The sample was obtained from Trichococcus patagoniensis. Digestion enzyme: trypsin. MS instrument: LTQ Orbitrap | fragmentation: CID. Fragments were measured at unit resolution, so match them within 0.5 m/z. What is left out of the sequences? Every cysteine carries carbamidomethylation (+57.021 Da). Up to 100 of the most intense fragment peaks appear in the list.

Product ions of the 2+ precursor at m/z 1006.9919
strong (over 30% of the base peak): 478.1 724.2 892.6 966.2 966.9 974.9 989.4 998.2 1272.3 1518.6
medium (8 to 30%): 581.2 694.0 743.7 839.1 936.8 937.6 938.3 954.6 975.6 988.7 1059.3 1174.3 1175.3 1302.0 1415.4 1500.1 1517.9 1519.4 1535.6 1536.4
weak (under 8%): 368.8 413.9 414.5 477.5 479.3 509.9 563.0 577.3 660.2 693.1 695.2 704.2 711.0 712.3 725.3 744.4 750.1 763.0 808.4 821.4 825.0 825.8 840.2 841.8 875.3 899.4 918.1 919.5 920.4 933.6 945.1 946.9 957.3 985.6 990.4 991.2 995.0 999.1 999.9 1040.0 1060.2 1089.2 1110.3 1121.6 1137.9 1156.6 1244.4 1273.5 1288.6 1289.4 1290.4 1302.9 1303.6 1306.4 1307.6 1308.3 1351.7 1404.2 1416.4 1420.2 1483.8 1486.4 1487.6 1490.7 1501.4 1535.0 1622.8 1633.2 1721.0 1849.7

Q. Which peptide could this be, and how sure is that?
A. QTPAEALKDGYDFVPM(+15.99)SK - 99%

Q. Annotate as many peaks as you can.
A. 478.1 y4; 509.9 b5-NH3; 577.3 y5; 581.2 b6-NH3; 693.1 b7-H2O; 694.0 b7-NH3; 695.2 b7-NH3 M+1; 724.2 y6; 725.3 y6 M+1; 743.7 y13²⁺; 839.1 y7; 840.2 y7 M+1; 892.6 y16²⁺; 954.6 b9; 998.2 p-H2O²⁺; 1059.3 y9; 1060.2 y9 M+1; 1174.3 y10; 1175.3 y10 M+1; 1289.4 b12; 1290.4 b12 M+1; 1415.4 y12; 1416.4 y12 M+1; 1518.6 b14-NH3; 1535.6 b14; 1536.4 b14 M+1

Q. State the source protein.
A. Carbon starvation protein CstA (C8U37_12813, A0A2T5I9I1), residues 33 to 50.

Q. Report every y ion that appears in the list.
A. y4, y5, y6, y7, y9, y10, y12, y13 and y16.